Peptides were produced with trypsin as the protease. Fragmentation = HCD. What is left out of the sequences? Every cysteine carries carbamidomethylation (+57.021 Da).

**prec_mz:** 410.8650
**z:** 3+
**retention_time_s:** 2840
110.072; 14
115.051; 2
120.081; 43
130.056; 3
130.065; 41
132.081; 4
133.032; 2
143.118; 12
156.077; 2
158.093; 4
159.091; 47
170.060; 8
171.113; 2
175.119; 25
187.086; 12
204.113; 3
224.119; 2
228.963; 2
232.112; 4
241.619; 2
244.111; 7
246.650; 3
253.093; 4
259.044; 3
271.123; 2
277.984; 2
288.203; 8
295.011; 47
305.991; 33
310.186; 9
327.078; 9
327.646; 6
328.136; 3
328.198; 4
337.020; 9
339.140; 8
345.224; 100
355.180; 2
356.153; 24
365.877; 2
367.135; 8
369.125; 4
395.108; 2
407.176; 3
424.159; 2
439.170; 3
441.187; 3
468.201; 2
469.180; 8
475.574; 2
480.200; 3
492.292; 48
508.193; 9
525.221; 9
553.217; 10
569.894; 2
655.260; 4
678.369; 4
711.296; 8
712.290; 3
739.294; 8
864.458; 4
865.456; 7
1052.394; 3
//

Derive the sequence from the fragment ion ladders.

With m/z 410.8650 and charge 3+, the precursor has a neutral mass of 1229.573 Da.

y ions in order from the C-terminus, measured from water plus a proton (19.018):
y1 175.119: +156.101 = R
y2 288.203: +113.084 = L/I
y3 345.224: +57.021 = G
y4 492.292: +147.068 = F
y5 678.369: +186.077 = W
y6 864.458: +186.089 = W
Remainder from the last y ion to MH+: 366.12 = an unresolved gap

b-ion series, N-terminus onward, starting at 1.007 (a proton):
b(n) 115.051: +114.044 = a gap consistent with N, or G + G
b(n) 367.135: +252.084 = a gap consistent with D + H
b(n) 553.217: +186.082 = W
b(n) 739.294: +186.077 = W

Sequence with mass gaps: [114.044 Da][252.084 Da]WWFGLR. Each L may be isoleucine.

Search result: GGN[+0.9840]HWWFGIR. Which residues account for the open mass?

114.044 Da is GG, whose residues add up to 114.043.
252.084 Da is N[+0.9840]H, whose residues add up to 252.086.
Total: 1229.573 Da calculated, 1229.573 Da from the precursor.

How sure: confident, 99%
Identified fragments: 110.072 immonium H, 115.051 b2, 120.081 immonium F, 143.118 int. GI-CO, 158.093 y1-NH3, 159.091 immonium W, 171.113 int. GI, 175.119 y1, 246.650 y4 2+, 253.093 int. N[+0.9840]H, 288.203 y2, 328.198 y3-NH3, 339.140 a4, 345.224 y3, 367.135 b4, 439.170 int. N[+0.9840]HW, 492.292 y4, 525.221 a5, 553.217 b5, 678.369 y5, 711.296 a6, 739.294 b6, 864.458 y6